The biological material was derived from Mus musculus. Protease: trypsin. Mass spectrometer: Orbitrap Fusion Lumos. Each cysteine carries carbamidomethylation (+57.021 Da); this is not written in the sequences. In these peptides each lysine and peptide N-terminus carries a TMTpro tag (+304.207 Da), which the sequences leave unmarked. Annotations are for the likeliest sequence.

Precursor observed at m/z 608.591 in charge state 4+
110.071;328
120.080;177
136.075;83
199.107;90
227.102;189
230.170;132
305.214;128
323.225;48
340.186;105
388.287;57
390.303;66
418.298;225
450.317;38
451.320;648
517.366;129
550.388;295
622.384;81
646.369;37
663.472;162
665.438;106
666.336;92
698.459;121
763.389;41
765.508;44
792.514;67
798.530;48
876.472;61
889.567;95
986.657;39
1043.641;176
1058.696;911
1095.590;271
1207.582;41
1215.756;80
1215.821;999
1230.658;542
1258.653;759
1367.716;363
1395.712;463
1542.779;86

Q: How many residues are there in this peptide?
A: Peptide length = 14 residues.

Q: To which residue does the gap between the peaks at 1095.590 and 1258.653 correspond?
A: Observed 163.063, residue mass 163.063, matched to tyrosine (Y).

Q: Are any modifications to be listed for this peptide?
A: The answer is no.

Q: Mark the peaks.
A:
y1 +K 451.320
y2 +V 550.388
y3 +L 663.472
y4 +E 792.514
y5 +P 889.567
b6 1095.590
b7 +Y 1258.653
b8 +H 1395.712
b9 +F 1542.779
a7 1230.658
a8 1367.716
int PE-CO 199.107
int PE 227.102
int PEL 340.186
imm H 110.071
imm F 120.080
imm Y 136.075
whole tag 305.214

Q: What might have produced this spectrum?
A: VREWYGYHFPELVK (near certain)

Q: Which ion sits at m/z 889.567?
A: The peak at m/z 889.567 comes from y5, that is, the last 5 residues (PELVK), charge 1+.